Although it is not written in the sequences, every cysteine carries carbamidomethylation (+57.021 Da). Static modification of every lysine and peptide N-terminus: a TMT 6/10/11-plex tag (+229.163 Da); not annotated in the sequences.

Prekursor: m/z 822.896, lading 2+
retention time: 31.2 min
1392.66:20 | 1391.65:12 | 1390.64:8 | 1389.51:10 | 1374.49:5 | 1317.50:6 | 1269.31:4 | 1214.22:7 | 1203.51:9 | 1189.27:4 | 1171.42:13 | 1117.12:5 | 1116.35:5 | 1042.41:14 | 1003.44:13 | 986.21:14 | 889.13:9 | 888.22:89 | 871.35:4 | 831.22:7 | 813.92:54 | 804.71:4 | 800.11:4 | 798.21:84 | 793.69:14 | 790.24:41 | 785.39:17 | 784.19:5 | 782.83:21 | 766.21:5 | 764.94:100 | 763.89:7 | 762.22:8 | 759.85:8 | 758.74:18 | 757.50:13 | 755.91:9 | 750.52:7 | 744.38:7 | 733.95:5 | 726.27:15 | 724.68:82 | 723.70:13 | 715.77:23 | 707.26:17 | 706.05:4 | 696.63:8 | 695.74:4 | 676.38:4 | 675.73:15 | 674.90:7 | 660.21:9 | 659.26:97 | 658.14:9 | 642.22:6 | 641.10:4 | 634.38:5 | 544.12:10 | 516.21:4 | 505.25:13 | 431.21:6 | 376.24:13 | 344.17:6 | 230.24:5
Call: NSLDGS[Phospho]QEEK
Match confidence: near certain
Mods: phosphorylation on S6
Formula: C59[13C]8H112N15[15N]2O28P
Theoretical neutral mass: 1643.7809 Da
Matched intensity: 41%
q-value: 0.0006
Protein: Chromodomain-helicase-DNA-binding protein 7 (CHD7, Q9P2D1)
Position in protein: 632-641
Taxon: Homo sapiens
Fragment ions:
ion	m/z
b1	344.17
y1	376.24
b2	431.21
y2	505.25
a3	516.21
b3	544.12
y3	634.38
b4-H2O	641.10
b4-NH3	642.22
b4	659.26
b4 isotope	660.21
y4-H2O	744.38
y4	762.22
b6-H3PO4	785.39
parent-H2O 2+	813.92
y5-H3PO4	831.22
y6-H3PO4	888.22
y6-H3PO4 isotope	889.13
y6	986.21
y7-H3PO4	1003.44
b8-H3PO4	1042.41
y8-H3PO4	1116.35
b9-H3PO4	1171.42
y9-H3PO4	1203.51
b9	1269.31

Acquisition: organism=Homo sapiens. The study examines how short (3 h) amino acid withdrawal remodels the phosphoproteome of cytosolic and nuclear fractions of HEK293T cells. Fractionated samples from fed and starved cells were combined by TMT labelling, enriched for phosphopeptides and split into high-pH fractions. Experimental condition: strain: HEK293T; material: cells; extract: phosphopeptide enrichment (Fe-NTA); fraction: 1. Enzymatic digestion was performed using trypsin. The fragmentation method was CID, and the measurements were made on Orbitrap Fusion Lumos. Expect fragment mass errors of up to 0.5 m/z.